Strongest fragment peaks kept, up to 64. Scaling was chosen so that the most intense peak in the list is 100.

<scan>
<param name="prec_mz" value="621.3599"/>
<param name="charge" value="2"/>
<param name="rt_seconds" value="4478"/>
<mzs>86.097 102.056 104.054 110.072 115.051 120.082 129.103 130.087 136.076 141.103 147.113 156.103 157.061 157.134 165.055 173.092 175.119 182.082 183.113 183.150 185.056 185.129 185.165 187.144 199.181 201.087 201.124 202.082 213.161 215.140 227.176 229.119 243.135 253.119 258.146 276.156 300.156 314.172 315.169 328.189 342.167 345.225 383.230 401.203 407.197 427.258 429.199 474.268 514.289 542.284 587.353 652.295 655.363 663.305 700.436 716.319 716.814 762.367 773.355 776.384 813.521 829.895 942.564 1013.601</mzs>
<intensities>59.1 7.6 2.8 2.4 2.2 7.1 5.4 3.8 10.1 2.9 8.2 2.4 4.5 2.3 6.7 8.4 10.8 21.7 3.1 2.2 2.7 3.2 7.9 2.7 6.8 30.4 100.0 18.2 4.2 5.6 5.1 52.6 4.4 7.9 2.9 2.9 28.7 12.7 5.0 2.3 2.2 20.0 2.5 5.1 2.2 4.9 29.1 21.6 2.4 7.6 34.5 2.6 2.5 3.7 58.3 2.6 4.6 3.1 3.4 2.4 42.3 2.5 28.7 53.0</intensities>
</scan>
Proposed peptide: DIAEILIEGLR - 99%
Modified residues: none | Chemical formula: C55H96N14O18 | Theoretical neutral mass: 1240.7027 Da | Share of listed intensity explained: 79% | Cleavages seen: 8 of 10 | Source protein: Glutamine--fructose-6-phosphate aminotransferase [isomerizing] (glmS, Q7NA97) | Order not fixed by the main ion series: D1-I2, G9-L10
Peak annotations:
86.097,immonium L/I
102.056,immonium E
157.134,int IA-CO
173.092,int AE-CO
175.119,y1
185.129,int IA
199.181,int IL-CO
201.087,int AE
201.124,a2
215.140,int EI-CO
227.176,int IL
229.119,b2
243.135,int EI
300.156,b3
314.172,int IAE
345.225,y3
401.203,a4
427.258,int IAEI
429.199,b4
474.268,y4
514.289,a5
542.284,b5
587.353,y5
655.363,b6
700.436,y6
813.521,y7
942.564,y8
1013.601,y9

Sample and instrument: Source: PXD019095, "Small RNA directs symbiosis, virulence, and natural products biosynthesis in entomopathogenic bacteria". In terms of species, the sample is from Photorhabdus laumondii. Proteolytic enzyme: trypsin. The mass spectrometer was Q Exactive.